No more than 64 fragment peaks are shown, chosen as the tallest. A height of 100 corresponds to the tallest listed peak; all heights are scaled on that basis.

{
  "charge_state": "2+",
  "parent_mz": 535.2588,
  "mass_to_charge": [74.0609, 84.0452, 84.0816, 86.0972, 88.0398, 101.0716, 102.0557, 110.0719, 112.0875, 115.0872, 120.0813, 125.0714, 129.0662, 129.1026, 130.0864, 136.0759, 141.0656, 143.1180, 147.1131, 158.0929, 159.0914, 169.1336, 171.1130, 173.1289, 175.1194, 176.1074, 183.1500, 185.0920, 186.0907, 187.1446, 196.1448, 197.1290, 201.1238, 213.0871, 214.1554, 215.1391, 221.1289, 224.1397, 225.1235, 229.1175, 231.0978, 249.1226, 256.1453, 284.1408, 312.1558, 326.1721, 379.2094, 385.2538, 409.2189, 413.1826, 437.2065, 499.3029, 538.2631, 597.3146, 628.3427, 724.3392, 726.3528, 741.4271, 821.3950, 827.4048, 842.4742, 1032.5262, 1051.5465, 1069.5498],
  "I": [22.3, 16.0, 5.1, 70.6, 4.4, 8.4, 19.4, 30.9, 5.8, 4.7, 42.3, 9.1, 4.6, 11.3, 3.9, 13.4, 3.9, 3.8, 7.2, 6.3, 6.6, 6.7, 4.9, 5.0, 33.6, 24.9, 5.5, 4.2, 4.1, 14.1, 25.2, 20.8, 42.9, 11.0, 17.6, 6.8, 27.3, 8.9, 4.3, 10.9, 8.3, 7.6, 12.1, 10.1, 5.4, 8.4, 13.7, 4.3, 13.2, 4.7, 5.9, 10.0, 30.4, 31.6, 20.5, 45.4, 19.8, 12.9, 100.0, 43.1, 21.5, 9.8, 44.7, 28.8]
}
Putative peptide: FTPWEYAR
Probability: 0.99
Could also be: n/a
Mods: none
Chemical formula: C52H68N12O13
Theoretical neutral mass: 1068.5029 Da
Precursor error: +0.2 ppm
Bonds covered: 5 of 7
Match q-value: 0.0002
Protein: Styrene monooxygenase StyA (styA1, A0ABY3YZ84)
Location: 256-263
Observed mass: 1068.503 Da
Order taken from the database: F1-T2, Y6-A7
What each peak is:
  175.1194 y1
  409.2189 y3
  538.2631 y4
  724.3392 y5
  821.3950 y6
  249.1226 b2
  158.0929 y1-NH3
  221.1289 a2
  413.1826 int PWE
  74.0609 T immonium
  84.0452 E-H2O immonium
  102.0557 E immonium
  112.0875 R-NH3 immonium
  120.0813 F immonium
  136.0759 Y immonium
  159.0914 W immonium

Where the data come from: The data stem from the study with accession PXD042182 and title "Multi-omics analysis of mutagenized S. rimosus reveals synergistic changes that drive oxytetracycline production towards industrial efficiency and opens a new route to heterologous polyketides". The sample was obtained from Streptomyces rimosus subsp. rimosus. The sample: material: cells. The protease used was trypsin. The instrument was Q Exactive HF. Where isotope peaks gave a fragment's charge, it was converted to its singly charged m/z.